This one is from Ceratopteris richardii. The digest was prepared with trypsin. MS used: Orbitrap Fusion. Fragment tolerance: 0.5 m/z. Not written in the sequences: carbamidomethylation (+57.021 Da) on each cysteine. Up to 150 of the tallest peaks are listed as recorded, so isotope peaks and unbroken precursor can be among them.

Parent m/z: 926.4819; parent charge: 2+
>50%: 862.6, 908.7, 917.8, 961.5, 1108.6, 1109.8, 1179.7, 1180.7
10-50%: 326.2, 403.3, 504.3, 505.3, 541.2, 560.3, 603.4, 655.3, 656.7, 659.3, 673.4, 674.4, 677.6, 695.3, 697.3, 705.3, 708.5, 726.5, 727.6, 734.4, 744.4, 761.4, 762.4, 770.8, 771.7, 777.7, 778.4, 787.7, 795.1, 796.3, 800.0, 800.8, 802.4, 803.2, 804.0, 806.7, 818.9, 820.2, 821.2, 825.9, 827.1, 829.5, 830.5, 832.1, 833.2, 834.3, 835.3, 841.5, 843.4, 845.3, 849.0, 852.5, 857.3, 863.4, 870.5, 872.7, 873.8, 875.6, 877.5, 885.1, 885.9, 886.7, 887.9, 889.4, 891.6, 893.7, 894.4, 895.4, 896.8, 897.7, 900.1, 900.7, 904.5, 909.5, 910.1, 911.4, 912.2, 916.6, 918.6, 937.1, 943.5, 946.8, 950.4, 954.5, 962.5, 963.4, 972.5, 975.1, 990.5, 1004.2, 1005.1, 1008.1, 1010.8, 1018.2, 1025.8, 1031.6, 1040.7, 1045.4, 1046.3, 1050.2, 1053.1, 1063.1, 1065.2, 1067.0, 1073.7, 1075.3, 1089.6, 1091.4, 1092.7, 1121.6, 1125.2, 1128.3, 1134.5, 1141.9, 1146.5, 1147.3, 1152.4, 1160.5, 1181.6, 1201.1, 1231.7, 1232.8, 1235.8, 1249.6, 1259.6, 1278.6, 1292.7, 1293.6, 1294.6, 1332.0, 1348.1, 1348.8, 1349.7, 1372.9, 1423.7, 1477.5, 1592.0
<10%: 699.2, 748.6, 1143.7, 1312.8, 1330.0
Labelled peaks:
504.3 → y4
603.4 → y5 +V
674.4 → y6 +A
761.4 → y7 +S
862.6 → y8 +T
961.5 → y9 +V
1108.6 → y10 +F
1179.7 → y11 +A
1292.7 → y12 +I
560.3 → b5
673.4 → b6 +I
744.4 → b7 +A
891.6 → b8 +F
990.5 → b9 +V
1249.6 → b12 +TSA
1348.8 → b13 +V
655.3 → b6-H2O
726.5 → b7-H2O
972.5 → b9-H2O
1160.5 → b11-H2O
1231.7 → b12-H2O
403.3 → a4
917.8 → parent-H2O++
505.3 → y4 13C
762.4 → y7 13C
962.5 → y9 13C
1232.8 → b12-H2O 13C
1293.6 → y12 13C
1349.7 → b13 13C
Call: LTDTEIAFVTSAVEIDK
Conf.: confident
Also possible: none
Molecular formula: C82H134N18O30; Theoretical neutral mass: 1850.9513 Da; Error: -1.1 ppm; Intensity explained: 28%; Backbone bonds with an ion: 9 of 16; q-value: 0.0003; From protein: Uncharacterized protein (KP509_27G011900, A0A8T2RGC4); Organism: Ceratopteris richardii; Measured neutral mass: 1850.949 Da; Order not shown by the fragments: L1-E5, E14-K17